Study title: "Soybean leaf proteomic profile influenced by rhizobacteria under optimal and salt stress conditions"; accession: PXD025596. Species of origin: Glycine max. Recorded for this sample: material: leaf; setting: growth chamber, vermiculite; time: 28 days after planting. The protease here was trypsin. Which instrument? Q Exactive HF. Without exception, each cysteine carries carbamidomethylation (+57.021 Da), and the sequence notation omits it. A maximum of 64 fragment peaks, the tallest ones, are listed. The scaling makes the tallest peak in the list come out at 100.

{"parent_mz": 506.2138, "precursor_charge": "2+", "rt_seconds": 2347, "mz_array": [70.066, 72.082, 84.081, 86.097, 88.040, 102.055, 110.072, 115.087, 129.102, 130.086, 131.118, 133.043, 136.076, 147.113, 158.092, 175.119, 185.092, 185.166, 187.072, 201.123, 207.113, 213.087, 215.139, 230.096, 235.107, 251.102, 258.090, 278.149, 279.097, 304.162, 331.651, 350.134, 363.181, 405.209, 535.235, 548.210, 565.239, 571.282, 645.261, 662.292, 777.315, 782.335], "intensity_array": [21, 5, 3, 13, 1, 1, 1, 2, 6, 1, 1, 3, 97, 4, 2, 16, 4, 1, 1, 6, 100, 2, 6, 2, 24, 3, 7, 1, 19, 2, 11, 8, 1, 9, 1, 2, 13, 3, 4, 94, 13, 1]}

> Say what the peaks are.
- 175.119: y1 +R
- 304.162: y2 +E
- 405.209: y3 +T
- 565.239: y4 +C
- 662.292: y5 +P
- 331.651: y5++
- 777.315: y6 +D
- 235.107: b2 +AY
- 350.134: b3 +D
- 158.092: y1-NH3
- 548.210: y4-NH3
- 645.261: y5-NH3
- 207.113: a2
- 185.092: internal DP-CO
- 213.087: internal DP
- 230.096: internal PC-CO
- 251.102: internal YD-CO
- 258.090: internal PC
- 279.097: internal YD
- 70.066: imm P
- 88.040: imm D
- 102.055: imm E
- 133.043: imm C(cam)
- 136.076: imm Y

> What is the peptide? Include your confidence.
  AYDPCTER (99%)

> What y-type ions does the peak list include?
y1, y2, y3, y4, y5 and y6.

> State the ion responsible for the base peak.
The annotation at m/z 207.113 is a2, which stands for the first 2 residues (AY), charge 1+, minus CO.